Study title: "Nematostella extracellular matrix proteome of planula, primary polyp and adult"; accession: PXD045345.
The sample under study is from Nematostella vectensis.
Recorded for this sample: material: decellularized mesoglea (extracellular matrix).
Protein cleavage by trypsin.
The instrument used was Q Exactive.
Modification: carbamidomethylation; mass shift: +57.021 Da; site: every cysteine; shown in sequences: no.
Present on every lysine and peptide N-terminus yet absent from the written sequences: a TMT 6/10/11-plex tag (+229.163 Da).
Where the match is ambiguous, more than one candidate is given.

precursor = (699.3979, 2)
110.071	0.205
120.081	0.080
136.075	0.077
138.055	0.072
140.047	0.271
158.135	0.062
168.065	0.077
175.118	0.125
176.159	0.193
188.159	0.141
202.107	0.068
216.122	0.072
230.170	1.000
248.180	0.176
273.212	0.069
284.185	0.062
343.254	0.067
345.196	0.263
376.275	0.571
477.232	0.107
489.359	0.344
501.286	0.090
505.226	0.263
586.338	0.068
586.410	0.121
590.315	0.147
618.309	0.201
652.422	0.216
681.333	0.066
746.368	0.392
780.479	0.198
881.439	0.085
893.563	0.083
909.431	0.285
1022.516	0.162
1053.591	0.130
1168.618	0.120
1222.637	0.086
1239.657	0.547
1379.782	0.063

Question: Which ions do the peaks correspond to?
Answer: 376.275: y1, 489.359: y2, 652.422: y3, 780.479: y4, 893.563: y5, 1053.591: y6, 345.196: b1, 505.226: b2, 618.309: b3, 746.368: b4, 909.431: b5, 1022.516: b6, 477.232: a2, 590.315: a3, 881.439: a5, 136.075: immonium Y, 230.170: intact tag

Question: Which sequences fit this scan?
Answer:
#1 DCIQYLK	99%

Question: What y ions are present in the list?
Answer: y1, y2, y3, y4, y5 and y6.

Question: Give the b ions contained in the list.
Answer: b1, b2, b3, b4, b5 and b6.